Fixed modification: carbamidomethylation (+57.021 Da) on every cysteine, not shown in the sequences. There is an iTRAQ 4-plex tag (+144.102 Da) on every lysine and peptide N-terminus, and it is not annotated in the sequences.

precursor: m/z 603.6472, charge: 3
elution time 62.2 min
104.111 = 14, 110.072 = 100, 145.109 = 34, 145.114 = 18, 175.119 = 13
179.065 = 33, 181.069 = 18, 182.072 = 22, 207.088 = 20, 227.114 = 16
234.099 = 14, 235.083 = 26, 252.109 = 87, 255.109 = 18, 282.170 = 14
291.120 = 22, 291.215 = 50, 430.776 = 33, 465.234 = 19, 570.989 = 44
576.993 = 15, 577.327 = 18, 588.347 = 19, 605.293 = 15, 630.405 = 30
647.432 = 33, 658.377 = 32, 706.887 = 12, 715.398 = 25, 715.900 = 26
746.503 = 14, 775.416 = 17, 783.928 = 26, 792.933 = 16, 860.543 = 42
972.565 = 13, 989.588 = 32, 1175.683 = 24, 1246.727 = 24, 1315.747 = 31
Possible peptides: {"HNS(+79.97)ASVENVSLRK": "95%"}
Chemical formula: C67[13C]6H126N23[15N]2O26P
Theoretical neutral mass: 1807.9185 Da
Precursor error: +0.7 ppm
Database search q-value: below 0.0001
Source protein: Insulin receptor substrate 2 (Irs2, P81122)
Location: 1161-1173
Organism: Mus musculus
Observed mass: 1807.920 Da
Residues the ladder does not order: N2-S3, S5-V6, S10-R12
Fragment ions: 291.215 = y1, 647.432 = y4, 746.503 = y5, 860.543 = y6, 430.776 = y6^2+, 989.588 = y7, 1175.683 = y9, 588.347 = y9^2+, 1246.727 = y10, 282.170 = b1, 630.405 = y4-NH3, 972.565 = y7-NH3, 1315.747 = y11-H3PO4, 658.377 = y11-H3PO4^2+, 715.398 = y12-H3PO4^2+, 465.234 = b3-H3PO4, 570.989 = p-H3PO4^3+, 110.072 = immonium H, 145.109 = intact tag, 715.900 = y12-H3PO4^2+ iso1

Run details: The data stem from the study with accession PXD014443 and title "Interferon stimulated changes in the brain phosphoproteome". Sample source (organism): Mus musculus. The study asks how type I interferon (IFN-α) changes protein phosphorylation in the brain. Primary mouse microglia and astrocytes were treated with IFN-α for 0, 5, 15 and 30 min, and cerebella of transgenic GIFN39 mice with brain-targeted IFN-α production were compared with wild-type mice. Conditions were multiplexed with isobaric labels, and peptides were split into phospho-enriched and non-phosphorylated populations with HILIC fractionation. Digestion of the proteins employed trypsin. Spectra were acquired on Q Exactive.